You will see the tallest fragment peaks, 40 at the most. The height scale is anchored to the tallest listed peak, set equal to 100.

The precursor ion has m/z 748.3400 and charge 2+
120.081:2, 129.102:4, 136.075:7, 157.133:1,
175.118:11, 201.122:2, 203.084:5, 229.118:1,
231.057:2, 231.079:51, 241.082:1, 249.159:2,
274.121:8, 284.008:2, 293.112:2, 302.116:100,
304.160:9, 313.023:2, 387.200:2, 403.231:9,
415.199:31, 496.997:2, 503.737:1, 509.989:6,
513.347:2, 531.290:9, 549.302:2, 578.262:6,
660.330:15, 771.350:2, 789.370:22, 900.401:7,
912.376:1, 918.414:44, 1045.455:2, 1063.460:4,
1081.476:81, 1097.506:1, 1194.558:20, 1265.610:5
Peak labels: {"y1": 175.12, "y2": 304.16, "y3": 403.23, "y4": 531.29, "y5": 660.33, "y6": 789.37, "y7": 918.41, "y8": 1081.48, "y9": 1194.56, "b2": 231.08, "b3": 302.12, "b4": 415.20, "b5": 578.26, "y7-H2O": 900.40, "y8-H2O": 1063.46, "a2": 203.08, "a3": 274.12, "VE-CO internal": 201.12, "VE internal": 229.12, "YE internal": 293.11, "immonium Y": 136.08}
Assignment: (ac)-GMALYEEEQVER
P(correct): 99%
Formula: C63H98N16O24S | Calculated monoisotopic mass: 1494.6661 Da | Share of listed intensity explained: 91% | Bonds covered: 10 of 11 | Protein: Rabphilin-3A (RPH3A, Q9Y2J0) | Taxon: Homo sapiens | Neutral mass: 1494.665 Da

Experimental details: The sample was sourced from Homo sapiens. The digest was prepared with trypsin. Fragmented by HCD.